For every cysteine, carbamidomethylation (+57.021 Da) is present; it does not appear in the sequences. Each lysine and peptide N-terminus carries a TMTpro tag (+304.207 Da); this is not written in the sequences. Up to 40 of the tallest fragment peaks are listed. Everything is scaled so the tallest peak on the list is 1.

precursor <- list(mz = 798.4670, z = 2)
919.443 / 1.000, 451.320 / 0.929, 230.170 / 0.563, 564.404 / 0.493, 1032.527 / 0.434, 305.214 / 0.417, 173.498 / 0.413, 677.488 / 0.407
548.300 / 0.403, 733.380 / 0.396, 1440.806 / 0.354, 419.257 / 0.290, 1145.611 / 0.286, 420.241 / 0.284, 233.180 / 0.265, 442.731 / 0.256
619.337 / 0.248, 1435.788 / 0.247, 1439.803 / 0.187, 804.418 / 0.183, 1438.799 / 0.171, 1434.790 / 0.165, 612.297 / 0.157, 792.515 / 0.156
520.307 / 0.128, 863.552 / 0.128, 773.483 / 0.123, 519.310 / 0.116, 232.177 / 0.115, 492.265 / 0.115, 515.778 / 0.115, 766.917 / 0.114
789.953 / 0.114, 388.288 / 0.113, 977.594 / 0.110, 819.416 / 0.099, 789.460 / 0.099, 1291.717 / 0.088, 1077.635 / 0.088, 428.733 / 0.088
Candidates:
1) NEANADILK	99%
Mods: only the fixed ones
Matched intensity: 59%
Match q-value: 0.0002
Measured neutral mass: 1594.919 Da
Assignments:
919.443 / 1.000 <b6>, 451.320 / 0.929 <y1>, 230.170 / 0.563 <none>, 564.404 / 0.493 <y2>, 1032.527 / 0.434 <b7>, 305.214 / 0.417 <intact tag>, 173.498 / 0.413 <none>, 677.488 / 0.407 <y3>
548.300 / 0.403 <b2>, 733.380 / 0.396 <b4>, 1440.806 / 0.354 <none>, 419.257 / 0.290 <b1>, 1145.611 / 0.286 <b8>, 420.241 / 0.284 <none>, 233.180 / 0.265 <none>, 442.731 / 0.256 <none>
619.337 / 0.248 <b3>, 1435.788 / 0.247 <none>, 1439.803 / 0.187 <none>, 804.418 / 0.183 <b5>, 1438.799 / 0.171 <none>, 1434.790 / 0.165 <none>, 612.297 / 0.157 <none>, 792.515 / 0.156 <y4>
520.307 / 0.128 <a2>, 863.552 / 0.128 <y5>, 773.483 / 0.123 <none>, 519.310 / 0.116 <none>, 232.177 / 0.115 <none>, 492.265 / 0.115 <none>, 515.778 / 0.115 <none>, 766.917 / 0.114 <none>
789.953 / 0.114 <prec-NH3++>, 388.288 / 0.113 <none>, 977.594 / 0.110 <y6>, 819.416 / 0.099 <none>, 789.460 / 0.099 <prec-H2O++>, 1291.717 / 0.088 <none>, 1077.635 / 0.088 <none>, 428.733 / 0.088 <none>

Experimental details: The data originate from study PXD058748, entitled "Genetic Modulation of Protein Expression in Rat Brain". The sample analysed here came from Rattus norvegicus. Experimental condition: material: whole brain. Enzyme: trypsin. Fragmentation: HCD; instrument: Orbitrap Fusion.